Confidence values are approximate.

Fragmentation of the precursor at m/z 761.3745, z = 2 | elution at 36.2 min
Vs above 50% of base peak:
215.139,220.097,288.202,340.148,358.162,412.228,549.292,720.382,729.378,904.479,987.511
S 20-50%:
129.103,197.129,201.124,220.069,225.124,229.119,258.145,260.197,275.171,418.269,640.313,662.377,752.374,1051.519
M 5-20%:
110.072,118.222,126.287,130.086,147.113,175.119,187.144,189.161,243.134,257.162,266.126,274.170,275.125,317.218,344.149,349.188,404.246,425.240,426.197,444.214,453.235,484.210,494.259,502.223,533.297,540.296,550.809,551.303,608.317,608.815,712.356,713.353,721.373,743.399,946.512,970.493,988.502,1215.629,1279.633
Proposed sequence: EIDIM[+15.9949]NQLHHQK (prob. 99%)
Monoisotopic mass: 1520.7406 Da
Explained intensity: 64%
Bond coverage: 9 of 11
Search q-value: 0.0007
Species: Drosophila melanogaster
Precursor neutral mass: 1520.734 Da
Order taken from the database: E1-I2, N6-Q7
Peaks accounted for: 412.228 is y3+, 215.139 is a2+, 729.378 is parent-CH4SO++, 340.148 is b3-H2O+, 904.479 is y7+, 549.292 is y4+, 987.511 is y8-CH4SO+, 358.162 is b3+, 1051.519 is y8+, 201.124 is ID-CO internal, 662.377 is y5+, 640.313 is y10++, 258.145 is y2-NH3+, 129.103 is y1-H2O+, 752.374 is parent-H2O++, 225.124 is b2-H2O+, 275.171 is y2+, 229.119 is ID internal, 147.113 is y1+, 275.125 is HH internal, 257.162 is y2-H2O+, 608.815 is y10-CH4SO++ M+1, 1215.629 is y10-CH4SO+, 130.086 is y1-NH3+, 453.235 is b4-H2O+, 608.317 is y10-CH4SO++, 266.126 is HQ internal, 110.072 is Imm-H, 243.134 is b2+, 1279.633 is y10+

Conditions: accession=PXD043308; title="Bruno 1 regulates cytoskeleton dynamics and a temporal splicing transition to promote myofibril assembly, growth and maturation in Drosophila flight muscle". The sample analysed here came from Drosophila melanogaster. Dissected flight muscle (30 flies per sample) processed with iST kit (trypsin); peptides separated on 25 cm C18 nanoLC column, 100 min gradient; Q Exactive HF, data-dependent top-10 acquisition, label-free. Recorded for this sample: material: flight muscle. Digestion protease: trypsin. The spectra come from Q Exactive HF, and fragmentation was by HCD.